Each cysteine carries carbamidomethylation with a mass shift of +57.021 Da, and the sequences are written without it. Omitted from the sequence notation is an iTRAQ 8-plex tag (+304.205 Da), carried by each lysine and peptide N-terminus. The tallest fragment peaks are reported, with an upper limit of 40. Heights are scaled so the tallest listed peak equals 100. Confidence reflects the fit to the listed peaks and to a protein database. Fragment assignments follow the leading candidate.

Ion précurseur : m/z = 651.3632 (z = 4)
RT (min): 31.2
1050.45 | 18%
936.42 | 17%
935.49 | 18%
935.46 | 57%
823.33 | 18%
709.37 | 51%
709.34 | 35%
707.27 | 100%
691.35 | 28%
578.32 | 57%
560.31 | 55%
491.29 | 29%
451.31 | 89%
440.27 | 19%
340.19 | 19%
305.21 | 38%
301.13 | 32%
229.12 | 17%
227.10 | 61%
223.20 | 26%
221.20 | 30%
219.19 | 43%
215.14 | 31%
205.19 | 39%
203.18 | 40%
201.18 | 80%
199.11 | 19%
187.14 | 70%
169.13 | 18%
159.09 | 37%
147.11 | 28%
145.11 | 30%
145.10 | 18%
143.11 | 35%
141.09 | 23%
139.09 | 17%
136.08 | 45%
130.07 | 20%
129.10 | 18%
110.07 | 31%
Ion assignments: 451.31 [y1+ +K], 491.29 [b1+ +W], 578.32 [b2+ +S], 709.37 [b3+ +M], 935.46 [b5+ +PE], 560.31 [b2-H2O+], 691.35 [b3-H2O+], 159.09 [immonium W], 305.21 [cleaved tag]
Putative peptide: WSMPELAEVEENKK - 90%
Mass error: -0.1 ppm
Share of listed intensity explained: 30%
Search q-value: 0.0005
Observed mass: 2601.424 Da

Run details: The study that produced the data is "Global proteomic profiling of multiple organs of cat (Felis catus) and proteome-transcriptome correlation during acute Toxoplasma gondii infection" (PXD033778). The biological source of the sample is Felis catus. The sample: time: 7 days post-infection. Proteins were cut into peptides with trypsin. Note that the instrument was TripleTOF 5600.